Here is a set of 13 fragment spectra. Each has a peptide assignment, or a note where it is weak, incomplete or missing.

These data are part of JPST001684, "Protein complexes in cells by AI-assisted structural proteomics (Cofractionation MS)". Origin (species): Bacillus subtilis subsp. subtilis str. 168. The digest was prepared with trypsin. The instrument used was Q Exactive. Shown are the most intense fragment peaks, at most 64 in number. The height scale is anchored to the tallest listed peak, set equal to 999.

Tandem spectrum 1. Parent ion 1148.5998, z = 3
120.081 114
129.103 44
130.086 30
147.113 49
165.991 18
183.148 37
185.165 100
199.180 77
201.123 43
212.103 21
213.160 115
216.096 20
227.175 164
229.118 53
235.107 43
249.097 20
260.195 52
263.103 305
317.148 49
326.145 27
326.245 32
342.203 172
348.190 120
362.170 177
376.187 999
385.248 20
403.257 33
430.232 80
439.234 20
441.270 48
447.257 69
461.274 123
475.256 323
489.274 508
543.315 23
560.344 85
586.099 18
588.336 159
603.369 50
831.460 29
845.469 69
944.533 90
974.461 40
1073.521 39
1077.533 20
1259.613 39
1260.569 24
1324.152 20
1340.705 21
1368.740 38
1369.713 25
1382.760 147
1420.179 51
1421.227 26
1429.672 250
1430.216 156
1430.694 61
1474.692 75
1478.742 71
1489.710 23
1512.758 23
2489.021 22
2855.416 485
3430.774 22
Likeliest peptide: FDILVPITEFDRDVWNTPNNIVNQLSE[+14.0157]LK [low]
Measured neutral mass: 3442.778 Da
What each peak is: 147.113 y1 +K, 260.195 y2 +L, 403.257 y3 +E[+14.0157], 603.369 y5 +LS, 845.469 y7 +NQ, 944.533 y8 +V, 1382.760 y12, 263.103 b2 +FD, 376.187 b3 +I, 489.274 b4 +L, 588.336 b5 +V, 1421.227 b24²⁺, 129.103 y1-H2O, 130.086 y1-NH3, 385.248 y3-H2O, 1512.758 b26-NH3²⁺, 235.107 a2, 348.190 a3, 461.274 a4, 560.344 a5, 185.165 internal-LV-CO, 199.180 internal-IL-CO, 201.123 internal-LS, 212.103 internal-PN, 213.160 internal-LV, 216.096 internal-NT, 227.175 internal-IL, 229.118 internal-DI, 326.145 internal-PNN, 326.245 internal-ILV, 342.203 internal-DIL, 441.270 internal-DILV, 120.081 F immonium

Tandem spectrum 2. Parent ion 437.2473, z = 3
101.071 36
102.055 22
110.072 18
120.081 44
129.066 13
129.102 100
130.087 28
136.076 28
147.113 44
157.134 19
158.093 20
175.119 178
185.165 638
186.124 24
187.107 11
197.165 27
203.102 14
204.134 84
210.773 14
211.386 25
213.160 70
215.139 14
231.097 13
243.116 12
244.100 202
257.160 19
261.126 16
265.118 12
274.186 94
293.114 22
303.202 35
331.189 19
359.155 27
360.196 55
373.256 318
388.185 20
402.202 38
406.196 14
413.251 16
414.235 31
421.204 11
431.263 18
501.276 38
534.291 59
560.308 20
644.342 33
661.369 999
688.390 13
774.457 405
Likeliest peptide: KYELLTEQVGK as its M+2 isotope [high]
Molecular formula: C59H98N14O19; Monoisotopic mass: 1306.7133 Da; From protein: Pyrroline-5-carboxylate reductase 3 (proG, Q00777); Measured neutral mass: 1308.720 Da (M+2 peak)
What each peak is: 147.113 y1 +K, 204.134 y2 +G, 303.202 y3 +V, 431.263 y4 +Q, 560.308 y5 +E, 421.204 b3 +KYE, 534.291 b4 +L, 129.102 y1-H2O, 130.087 y1-NH3, 186.124 y2-H2O, 187.107 y2-NH3, 413.251 y4-H2O, 414.235 y4-NH3, 101.071 Q immonium, 102.055 E immonium, 136.076 Y immonium

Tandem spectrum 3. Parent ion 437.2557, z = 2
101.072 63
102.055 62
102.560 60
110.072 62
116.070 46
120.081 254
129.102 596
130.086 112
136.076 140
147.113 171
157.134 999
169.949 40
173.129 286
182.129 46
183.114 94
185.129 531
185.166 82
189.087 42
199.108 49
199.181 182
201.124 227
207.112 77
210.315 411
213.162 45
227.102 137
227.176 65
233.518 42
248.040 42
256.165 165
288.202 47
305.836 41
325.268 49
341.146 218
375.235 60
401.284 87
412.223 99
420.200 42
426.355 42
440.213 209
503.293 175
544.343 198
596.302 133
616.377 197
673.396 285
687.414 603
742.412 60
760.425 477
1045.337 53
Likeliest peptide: LSEE[+14.0157]LLR [high]
Molecular formula: C38H68N10O13; Monoisotopic mass: 872.4967 Da; From protein: Negative regulator of genetic competence ClpC/MecB (clpC, P37571); Measured neutral mass: 872.497 Da
What each peak is: 288.202 y2 +LR, 401.284 y3 +L, 544.343 y4 +E[+14.0157], 673.396 y5 +E, 760.425 y6 +S, 201.124 b2 +LS, 742.412 y6-H2O, 183.114 b2-H2O, 173.129 a2, 102.055 E immonium

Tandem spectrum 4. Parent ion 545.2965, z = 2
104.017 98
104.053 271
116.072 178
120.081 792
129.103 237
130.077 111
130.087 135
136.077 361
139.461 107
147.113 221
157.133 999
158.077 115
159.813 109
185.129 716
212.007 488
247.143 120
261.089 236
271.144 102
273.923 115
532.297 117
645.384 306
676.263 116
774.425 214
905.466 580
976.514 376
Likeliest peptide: IAMEIE[+14.0157]ELK [low]; or IAMEIEE[+14.0157]LK [low]
The doubt is over which residue is modified.
From protein: Septum site-determining protein DivIVA (divIVA, P71021); Measured neutral mass: 1088.578 Da
What each peak is for the leading candidate: 147.113 y1 +K, 532.297 y4 +E[+14.0157]EL, 645.384 y5 +I, 774.425 y6 +E, 905.466 y7 +M, 185.129 b2 +IA, 129.103 y1-H2O, 130.087 y1-NH3, 157.133 a2, 261.089 internal-ME, 104.053 M immonium

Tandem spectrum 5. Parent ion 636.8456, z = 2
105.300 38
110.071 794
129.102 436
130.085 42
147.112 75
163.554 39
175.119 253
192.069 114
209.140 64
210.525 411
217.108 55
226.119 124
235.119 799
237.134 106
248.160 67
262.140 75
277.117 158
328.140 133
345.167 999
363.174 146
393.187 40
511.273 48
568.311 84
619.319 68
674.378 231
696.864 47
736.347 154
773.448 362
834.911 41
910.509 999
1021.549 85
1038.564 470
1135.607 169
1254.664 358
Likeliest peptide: HPQHVTE[+14.0157]AALR [high]
Molecular formula: C55H89N19O16; Monoisotopic mass: 1271.6735 Da; From protein: Transaldolase (tal, P19669); Measured neutral mass: 1271.677 Da
What each peak is: 175.119 y1 +R, 674.378 y6, 773.448 y7 +V, 910.509 y8 +H, 1038.564 y9 +Q, 1135.607 y10 +P, 568.311 y10²⁺, 235.119 b2 +HP, 363.174 b3 +Q, 1021.549 y9-NH3, 511.273 y9-NH3²⁺, 217.108 b2-H2O, 345.167 b3-H2O, 209.140 internal-HV-CO, 226.119 internal-PQ, 237.134 internal-HV, 110.071 H immonium

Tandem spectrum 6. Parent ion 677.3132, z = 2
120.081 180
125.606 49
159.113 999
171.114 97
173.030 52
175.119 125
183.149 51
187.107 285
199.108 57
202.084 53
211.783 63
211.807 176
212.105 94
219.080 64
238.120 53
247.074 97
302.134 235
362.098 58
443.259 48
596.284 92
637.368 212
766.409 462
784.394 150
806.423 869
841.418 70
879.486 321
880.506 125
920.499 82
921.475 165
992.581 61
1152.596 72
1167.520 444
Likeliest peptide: SVDMDPIFME[+14.0157]R [high]
Molecular formula: C58H92N14O19S2; Monoisotopic mass: 1352.6105 Da; From protein: Glutamate-1-semialdehyde 2,1-aminomutase (hemL, P30949); Measured neutral mass: 1352.612 Da
What each peak is: 175.119 y1 +R, 596.284 y4 +FME[+14.0157], 806.423 y6 +PI, 1167.520 y9 +DMD, 187.107 b2 +SV, 302.134 b3 +D, 159.113 a2, 219.080 internal-DM-CO, 247.074 internal-DM, 120.081 F immonium

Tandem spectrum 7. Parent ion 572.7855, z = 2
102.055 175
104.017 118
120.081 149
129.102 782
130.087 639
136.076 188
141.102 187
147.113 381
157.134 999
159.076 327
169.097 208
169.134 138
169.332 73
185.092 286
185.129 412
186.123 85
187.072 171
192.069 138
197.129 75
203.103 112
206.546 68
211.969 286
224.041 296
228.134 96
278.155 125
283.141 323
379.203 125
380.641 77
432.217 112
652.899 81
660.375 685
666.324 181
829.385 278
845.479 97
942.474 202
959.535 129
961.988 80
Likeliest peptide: TTLYSFE[+14.0157]NR [moderate]; or TTLYSFENR[+14.0157] [very low]
The doubt is over which residue is modified.
From protein: Adapter protein MecA 1 (mecA, P37958); Measured neutral mass: 1143.556 Da
What each peak is for the leading candidate: 432.217 y3 +E[+14.0157]NR, 666.324 y5 +SF, 829.385 y6 +Y, 942.474 y7 +L, 203.103 b2 +TT, 185.092 b2-H2O, 120.081 F immonium, 136.076 Y immonium

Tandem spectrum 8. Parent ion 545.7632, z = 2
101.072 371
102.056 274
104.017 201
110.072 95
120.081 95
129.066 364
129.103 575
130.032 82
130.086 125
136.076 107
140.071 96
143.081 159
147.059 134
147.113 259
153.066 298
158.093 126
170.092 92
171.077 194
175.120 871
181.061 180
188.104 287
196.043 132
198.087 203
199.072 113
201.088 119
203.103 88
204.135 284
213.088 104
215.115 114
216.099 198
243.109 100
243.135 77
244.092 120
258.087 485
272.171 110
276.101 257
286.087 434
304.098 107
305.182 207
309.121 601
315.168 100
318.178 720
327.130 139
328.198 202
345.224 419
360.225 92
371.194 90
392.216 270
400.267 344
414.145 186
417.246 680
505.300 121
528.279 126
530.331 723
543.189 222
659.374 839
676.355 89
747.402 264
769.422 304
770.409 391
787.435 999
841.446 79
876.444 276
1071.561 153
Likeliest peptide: EC[+71.0371]QELVE[+14.0157]R [low]
Measured neutral mass: 1089.512 Da
What each peak is: 175.120 y1 +R, 318.178 y2 +E[+14.0157], 417.246 y3 +V, 530.331 y4 +L, 659.374 y5 +E, 787.435 y6 +Q, 304.098 b2 +EC[+71.0371], 158.093 y1-NH3, 769.422 y6-H2O, 770.409 y6-NH3, 286.087 b2-H2O, 414.145 b3-H2O, 543.189 b4-H2O, 102.056 a1, 276.101 a2, 243.135 internal-EL, 371.194 internal-QEL, 101.072 Q immonium

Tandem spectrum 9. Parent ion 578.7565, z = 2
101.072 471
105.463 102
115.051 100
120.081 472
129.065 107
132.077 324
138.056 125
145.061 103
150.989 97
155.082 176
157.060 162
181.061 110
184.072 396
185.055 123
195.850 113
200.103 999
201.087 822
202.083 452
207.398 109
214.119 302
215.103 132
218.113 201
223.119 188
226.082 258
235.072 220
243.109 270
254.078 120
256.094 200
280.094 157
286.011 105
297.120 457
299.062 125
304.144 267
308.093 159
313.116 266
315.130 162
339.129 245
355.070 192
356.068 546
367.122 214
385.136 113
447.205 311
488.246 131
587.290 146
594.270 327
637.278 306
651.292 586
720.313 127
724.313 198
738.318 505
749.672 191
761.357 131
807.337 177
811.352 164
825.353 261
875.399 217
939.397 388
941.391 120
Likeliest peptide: M[+15.9949]RE[+14.0157]FGSSNQA [moderate]; or M[+15.9949]R[+14.0157]EFGSSNQA [very low]
The doubt is over which residue is modified.
From protein: Probable fructose-bisphosphate aldolase (fbaA, P13243); Measured neutral mass: 1155.498 Da
What each peak is for the leading candidate: 218.113 y2 +QA, 304.144 b2 +M[+15.9949]R, 447.205 b3 +E[+14.0157], 594.270 b4 +F, 651.292 b5 +G, 738.318 b6 +S, 825.353 b7 +S, 939.397 b8 +N, 200.103 y2-H2O, 201.087 y2-NH3, 315.130 y3-NH3, 587.290 b5-CH4SO, 720.313 b6-H2O, 761.357 b7-CH4SO, 807.337 b7-H2O, 875.399 b8-CH4SO, 101.072 Q immonium, 120.081 F immonium

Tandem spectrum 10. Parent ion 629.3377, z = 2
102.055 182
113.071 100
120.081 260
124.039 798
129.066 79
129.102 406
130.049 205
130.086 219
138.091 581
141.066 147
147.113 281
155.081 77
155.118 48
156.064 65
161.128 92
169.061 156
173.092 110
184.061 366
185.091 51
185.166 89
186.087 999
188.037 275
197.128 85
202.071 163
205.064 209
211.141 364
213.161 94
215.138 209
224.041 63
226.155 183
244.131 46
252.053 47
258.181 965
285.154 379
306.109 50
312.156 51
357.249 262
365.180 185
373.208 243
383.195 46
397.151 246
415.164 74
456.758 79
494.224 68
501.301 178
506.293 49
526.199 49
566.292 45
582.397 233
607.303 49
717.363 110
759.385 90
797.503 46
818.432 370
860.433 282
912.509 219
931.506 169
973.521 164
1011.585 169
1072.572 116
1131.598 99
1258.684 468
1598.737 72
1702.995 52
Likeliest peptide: no confident match
Measured neutral mass: 1256.661 Da

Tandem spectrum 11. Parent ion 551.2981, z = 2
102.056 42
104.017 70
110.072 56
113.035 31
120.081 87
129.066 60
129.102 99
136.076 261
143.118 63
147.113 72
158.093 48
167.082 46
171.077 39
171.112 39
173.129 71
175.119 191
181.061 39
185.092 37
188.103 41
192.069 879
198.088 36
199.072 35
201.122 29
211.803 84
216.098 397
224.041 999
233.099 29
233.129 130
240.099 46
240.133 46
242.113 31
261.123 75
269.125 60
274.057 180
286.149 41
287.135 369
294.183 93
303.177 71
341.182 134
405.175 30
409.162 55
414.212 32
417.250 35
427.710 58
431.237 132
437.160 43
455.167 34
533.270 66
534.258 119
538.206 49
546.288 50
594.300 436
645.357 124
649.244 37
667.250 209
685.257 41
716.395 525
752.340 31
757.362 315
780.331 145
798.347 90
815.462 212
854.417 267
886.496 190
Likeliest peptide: none found
Measured neutral mass: 1100.582 Da

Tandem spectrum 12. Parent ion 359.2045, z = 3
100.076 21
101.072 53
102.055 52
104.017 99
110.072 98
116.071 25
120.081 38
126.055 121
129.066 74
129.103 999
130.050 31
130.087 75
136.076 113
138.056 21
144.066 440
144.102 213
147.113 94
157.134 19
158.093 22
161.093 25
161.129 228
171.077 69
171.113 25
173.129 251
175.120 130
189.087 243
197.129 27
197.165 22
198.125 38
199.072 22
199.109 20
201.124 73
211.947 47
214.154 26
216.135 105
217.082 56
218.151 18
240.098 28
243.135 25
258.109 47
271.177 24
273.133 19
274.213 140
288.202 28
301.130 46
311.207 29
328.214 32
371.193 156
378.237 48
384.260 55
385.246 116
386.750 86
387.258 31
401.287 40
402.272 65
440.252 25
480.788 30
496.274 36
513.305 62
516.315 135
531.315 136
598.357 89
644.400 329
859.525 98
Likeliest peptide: no peptide assigned
Measured neutral mass: 1074.592 Da

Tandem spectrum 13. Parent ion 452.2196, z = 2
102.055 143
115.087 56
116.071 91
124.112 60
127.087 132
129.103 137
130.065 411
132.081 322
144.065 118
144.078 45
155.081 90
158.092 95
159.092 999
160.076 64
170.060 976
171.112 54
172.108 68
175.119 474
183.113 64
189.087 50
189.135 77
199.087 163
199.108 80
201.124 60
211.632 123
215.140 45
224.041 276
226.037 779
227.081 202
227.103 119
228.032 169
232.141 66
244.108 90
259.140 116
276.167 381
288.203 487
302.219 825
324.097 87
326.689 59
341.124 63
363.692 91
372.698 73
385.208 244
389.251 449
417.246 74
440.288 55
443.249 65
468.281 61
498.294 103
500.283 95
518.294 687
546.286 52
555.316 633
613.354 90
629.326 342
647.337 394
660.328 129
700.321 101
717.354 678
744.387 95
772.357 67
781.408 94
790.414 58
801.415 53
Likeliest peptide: none found
Measured neutral mass: 902.425 Da